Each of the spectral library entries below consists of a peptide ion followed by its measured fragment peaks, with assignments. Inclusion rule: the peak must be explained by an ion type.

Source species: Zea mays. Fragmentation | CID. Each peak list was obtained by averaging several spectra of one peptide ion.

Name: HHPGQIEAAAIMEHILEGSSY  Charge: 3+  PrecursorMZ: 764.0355
269.1099 = 0.471 <y2>
338.1307 = 0.225 <y3-H2O>
400.1871 = 0.282 <b7^2>
435.7028 = 0.388 <b8^2>
444.2057 = 0.189 <y8-H2O^2>
471.2226 = 0.261 <b9^2>
471.7323 = 0.210 <b9^2+i>
506.7467 = 0.664 <b10^2>
542.1922 = 0.253 <y5>
557.2477 = 0.373 <b5>
563.2873 = 0.262 <b11^2>
799.3686 = 0.226 <b7>
818.3930 = 0.283 <b15^2>
870.4184 = 0.180 <b8>
874.9481 = 0.257 <b16^2>
939.4562 = 0.762 <b17^2>
967.9748 = 0.679 <b18^2>
1002.4854 = 1.000 <b19-H2O^2>
1011.4727 = 0.950 <b19^2>
1045.9821 = 0.700 <b20-H2O^2>
1055.0033 = 0.310 <b20^2>
1165.5066 = 0.415 <y10>
Reliability: 99%

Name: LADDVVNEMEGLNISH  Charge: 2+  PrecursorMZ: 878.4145
300.1502 = 0.184 <b3>
330.1223 = 0.161 <int(DDV)>
356.1888 = 0.103 <y3>
397.1617 = 0.053 <b4-H2O>
401.1599 = 0.284 <int(ADDV)>
415.1761 = 0.564 <b4>
429.1891 = 0.066 <int(DDVV)>
470.2304 = 0.481 <y4>
486.2499 = 0.652 <a5>
496.2309 = 0.241 <b5-H2O>
514.2437 = 0.780 <b5>
583.3150 = 0.112 <y5>
585.3121 = 0.148 <a6>
595.3023 = 0.109 <b6-H2O>
613.3115 = 0.668 <b6>
640.3316 = 0.775 <y6>
641.3438 = 0.275 <y6+i>
710.3358 = 0.179 <b7-NH3>
727.3438 = 0.234 <b7>
751.3682 = 0.122 <y7-H2O>
769.3751 = 0.814 <y7>
856.3914 = 0.392 <b8>
869.3992 = 0.214 <precursor-H2O^2>
869.8962 = 0.422 <precursor-NH3^2>
900.4137 = 0.779 <y8>
1029.4587 = 0.317 <y9>
1116.4694 = 0.140 <b10>
1143.4948 = 1.000 <y10>
1155.4799 = 0.074 <b11-H2O>
1156.4816 = 0.083 <b11-NH3>
1242.5626 = 0.567 <y11>
Reliability: 99%